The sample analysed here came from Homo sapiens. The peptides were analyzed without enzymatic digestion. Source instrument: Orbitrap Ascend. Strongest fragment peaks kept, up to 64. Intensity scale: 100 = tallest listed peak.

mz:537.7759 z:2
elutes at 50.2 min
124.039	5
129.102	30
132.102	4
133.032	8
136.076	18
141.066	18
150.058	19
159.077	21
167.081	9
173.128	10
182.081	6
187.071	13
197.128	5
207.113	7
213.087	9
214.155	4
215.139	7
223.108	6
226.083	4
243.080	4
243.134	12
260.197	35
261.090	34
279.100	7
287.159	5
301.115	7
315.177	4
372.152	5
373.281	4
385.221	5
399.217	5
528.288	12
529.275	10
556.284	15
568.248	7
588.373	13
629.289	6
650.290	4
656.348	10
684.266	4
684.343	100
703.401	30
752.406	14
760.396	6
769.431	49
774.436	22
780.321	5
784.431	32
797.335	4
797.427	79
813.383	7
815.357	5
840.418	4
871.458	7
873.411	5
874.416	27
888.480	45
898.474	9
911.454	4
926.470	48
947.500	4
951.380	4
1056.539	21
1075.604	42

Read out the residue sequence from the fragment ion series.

The precursor m/z of 537.7759 at charge 2+ translates to a neutral mass of 1073.537 Da.

y series, read from the C-terminus, beginning at water plus a proton (19.018):
y1 132.102: +113.084 = L/I
y2 260.197: +128.095 = K
y3 373.281: +113.084 = L/I
y5 588.373: +215.092 = possibly N + T, or Q + S (order not shown)
y6 703.401: +115.028 = D
y7 774.436: +71.035 = A
y8 888.480: +114.044 = N
Last y ion to MH+: 186.06 = possibly W, or A + D, or E + G (order not shown)

b series, read from the N-terminus, beginning at a proton (1.007):
b ion 187.071: +186.064 = possibly W, or A + D, or E + G (order not shown)
b ion 301.115: +114.044 = N
b ion 372.152: +71.037 = A
b ion 815.357: +443.205 = a gap of unknown composition
What is left from the last b ion to MH+ less water: 241.18 = possibly K + L/I (order not shown)

Putting the steps together: [gap 186.064]NAD[gap 215.092]LKL. This is not a full sequence. L stands for leucine or isoleucine, which have the same mass.

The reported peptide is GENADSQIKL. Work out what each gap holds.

186.064 Da is GE, whose residues add up to 186.064.
215.092 Da is SQ, whose residues add up to 215.091.
Total: 1073.535 Da calculated, 1073.537 Da from the precursor.

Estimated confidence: near certain, 99%
Fragment assignments: 888.48 is y8; 260.20 is y2; 703.40 is y6; 774.44 is y7; 159.08 is a2; 588.37 is y5; 187.07 is b2; 301.12 is b3; 871.46 is y8-NH3; 815.36 is b8; 372.15 is b4; 132.10 is y1; 373.28 is y3
Likely co-fragmented peptide: GERNVQIEM, 2+, precursor 538.26. Ions: 150.06 is y1; 279.10 is y2; 556.28 is b5; 684.34 is b6; 797.43 is b7; 926.47 is b8